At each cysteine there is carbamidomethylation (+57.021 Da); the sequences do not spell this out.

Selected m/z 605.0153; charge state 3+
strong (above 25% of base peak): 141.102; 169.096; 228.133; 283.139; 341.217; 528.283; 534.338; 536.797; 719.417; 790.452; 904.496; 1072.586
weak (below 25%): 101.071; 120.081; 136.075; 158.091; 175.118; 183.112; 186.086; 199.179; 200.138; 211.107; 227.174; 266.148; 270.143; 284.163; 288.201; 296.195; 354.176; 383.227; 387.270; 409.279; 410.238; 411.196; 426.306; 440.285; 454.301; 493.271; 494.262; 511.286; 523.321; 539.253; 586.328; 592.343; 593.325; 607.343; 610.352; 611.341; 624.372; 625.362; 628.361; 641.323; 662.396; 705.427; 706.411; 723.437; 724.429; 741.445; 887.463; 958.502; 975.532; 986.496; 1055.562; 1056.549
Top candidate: LNLLSTVPANAGQFVIR (prob. 0.99)
Modified residues: none | Molecular formula: C82H137N23O23 | Monoisotopic mass: 1812.0258 Da | Matched intensity: 84% | Backbone bonds with an ion: 14 of 16 | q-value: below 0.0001 | Stretches of unproven order: L1-N2, S5-T6
Fragment annotation:
- y1+, 175.118
- y2+, 288.201
- y3+, 387.270
- y4+, 534.338
- y5+, 662.396
- y6+, 719.417
- y7+, 790.452
- y8+, 904.496
- y9+, 975.532
- y10+, 1072.586
- y10++, 536.797
- y11++, 586.328
- b2+, 228.133
- b3+, 341.217
- b4+, 454.301
- b7+, 741.445
- y1-NH3+, 158.091
- y8-NH3+, 887.463
- y9-NH3+, 958.502
- y10-NH3+, 1055.562
- y10-NH3++, 528.283
- b2-NH3+, 211.107
- b5-H2O+, 523.321
- b6-H2O+, 624.372
- b7-H2O+, 723.437
- a2+, 200.138
- a4+, 426.306
- int. PA-CO, 141.102
- int. PA, 169.096
- int. AN, 186.086
- int. LL-CO, 199.179
- int. LL, 227.174
- int. PAN, 283.139
- int. PANA, 354.176
- int. PANAG, 411.196
- int. PANAGQ, 539.253
- Q immonium, 101.071
- F immonium, 120.081

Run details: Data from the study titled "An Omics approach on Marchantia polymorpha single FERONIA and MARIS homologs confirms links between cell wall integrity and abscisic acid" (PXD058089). Sample: Marchantia polymorpha. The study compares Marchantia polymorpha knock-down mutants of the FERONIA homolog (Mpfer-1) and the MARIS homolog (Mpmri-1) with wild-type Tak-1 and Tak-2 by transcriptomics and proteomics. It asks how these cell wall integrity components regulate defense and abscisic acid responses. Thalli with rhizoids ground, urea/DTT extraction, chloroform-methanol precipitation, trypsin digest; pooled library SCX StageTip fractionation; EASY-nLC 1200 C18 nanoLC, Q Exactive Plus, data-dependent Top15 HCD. Recorded for this sample: run type: fraction series; material: thallus with rhizoids; pooled conditions: Tak-1, Tak-2, Mpfer-1, Mpmri-1; extract: strong cation exchange fractionation; fraction: SCX fraction 8. Digest: trypsin. Instrument: Q Exactive Plus (fragmentation by HCD).